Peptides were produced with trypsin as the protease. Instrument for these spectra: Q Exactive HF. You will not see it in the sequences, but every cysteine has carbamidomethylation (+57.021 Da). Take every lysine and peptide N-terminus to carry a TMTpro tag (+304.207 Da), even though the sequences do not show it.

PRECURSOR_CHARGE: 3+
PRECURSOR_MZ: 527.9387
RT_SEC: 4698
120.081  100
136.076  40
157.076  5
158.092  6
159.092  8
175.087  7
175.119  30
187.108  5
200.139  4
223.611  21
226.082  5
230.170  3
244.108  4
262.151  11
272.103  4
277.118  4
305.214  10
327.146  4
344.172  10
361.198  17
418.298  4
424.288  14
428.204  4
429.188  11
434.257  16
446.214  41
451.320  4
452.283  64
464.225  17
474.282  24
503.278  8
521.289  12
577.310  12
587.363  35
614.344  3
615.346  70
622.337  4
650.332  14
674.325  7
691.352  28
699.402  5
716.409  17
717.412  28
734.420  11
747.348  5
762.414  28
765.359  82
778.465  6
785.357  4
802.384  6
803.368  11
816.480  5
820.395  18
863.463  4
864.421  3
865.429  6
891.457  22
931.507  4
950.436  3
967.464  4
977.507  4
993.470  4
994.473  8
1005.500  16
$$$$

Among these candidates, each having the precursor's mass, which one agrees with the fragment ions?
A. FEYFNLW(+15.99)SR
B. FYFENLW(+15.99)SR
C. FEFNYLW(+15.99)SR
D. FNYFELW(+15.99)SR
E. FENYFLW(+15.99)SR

Choose B, FYFENLW(+15.99)SR.

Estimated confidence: probable
Peak labels: {"y1 +R": 175.119, "y2 +S": 262.151, "y3 +W(+15.99)": 464.225, "y4 +L": 577.310, "y5 +N": 691.352, "y6 +E": 820.395, "y7 +F": 967.464, "b1 +F": 452.283, "b2 +Y": 615.346, "b3 +F": 762.414, "b4 +E": 891.457, "b5 +N": 1005.500, "y1-NH3": 158.092, "y3-H2O": 446.214, "y3-H2O^2": 223.611, "y5-NH3": 674.325, "y6-H2O": 802.384, "y6-NH3": 803.368, "y7-NH3": 950.436, "a1": 424.288, "a3": 734.420, "a4": 863.463, "a5": 977.507, "internal FE": 277.118, "Imm-F": 120.081, "Imm-Y": 136.076, "Imm-W": 159.092, "tag ion": 305.214}